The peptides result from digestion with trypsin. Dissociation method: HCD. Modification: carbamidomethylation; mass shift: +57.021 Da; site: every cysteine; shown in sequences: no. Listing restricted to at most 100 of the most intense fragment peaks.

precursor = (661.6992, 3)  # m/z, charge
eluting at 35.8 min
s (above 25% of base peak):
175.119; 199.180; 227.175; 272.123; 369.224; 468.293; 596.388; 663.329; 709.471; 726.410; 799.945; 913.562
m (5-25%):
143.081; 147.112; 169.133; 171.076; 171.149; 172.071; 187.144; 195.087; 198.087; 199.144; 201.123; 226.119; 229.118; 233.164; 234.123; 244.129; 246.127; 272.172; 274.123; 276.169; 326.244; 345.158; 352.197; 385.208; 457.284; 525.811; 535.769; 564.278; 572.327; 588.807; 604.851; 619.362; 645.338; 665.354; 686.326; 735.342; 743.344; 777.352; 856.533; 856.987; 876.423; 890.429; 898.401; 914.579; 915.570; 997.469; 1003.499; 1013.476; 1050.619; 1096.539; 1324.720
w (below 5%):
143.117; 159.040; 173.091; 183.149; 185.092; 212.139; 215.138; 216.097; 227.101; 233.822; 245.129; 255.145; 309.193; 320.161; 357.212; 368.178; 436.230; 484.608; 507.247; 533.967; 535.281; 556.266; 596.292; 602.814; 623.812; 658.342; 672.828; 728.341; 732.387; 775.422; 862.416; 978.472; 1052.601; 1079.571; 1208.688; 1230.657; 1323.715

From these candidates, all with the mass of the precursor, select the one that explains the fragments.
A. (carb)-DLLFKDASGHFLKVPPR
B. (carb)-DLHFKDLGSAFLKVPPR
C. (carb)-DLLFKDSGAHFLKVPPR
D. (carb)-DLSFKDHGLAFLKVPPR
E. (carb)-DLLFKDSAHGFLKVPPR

Choose E, (carb)-DLLFKDSAHGFLKVPPR. Match counts for b and y ions: 18 for A, 10 for B, 17 for C, 10 for D and 21 for E.

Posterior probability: 99%
Ion assignments: 175.12 is y1 +R, 272.17 is y2 +P, 369.22 is y3 +P, 468.29 is y4 +V, 596.39 is y5 +K, 709.47 is y6 +L, 856.53 is y7 +F, 913.56 is y8 +G, 457.28 is y8^2, 1050.62 is y9 +H, 525.81 is y9^2, 1208.69 is y11 +SA, 604.85 is y11^2, 1323.72 is y12 +D, 726.41 is y13^2 +K, 799.95 is y14^2 +F, 159.04 is b1 +(carb)-D, 272.12 is b2 +L, 385.21 is b3 +L, 535.77 is b9^2, 564.28 is b10^2 +G, 255.15 is y2-NH3, 352.20 is y3-NH3, 244.13 is a2, 357.21 is a3, 195.09 is int(HG), 199.18 is int(LL-CO), 227.18 is int(LL), 276.17 is int(FK)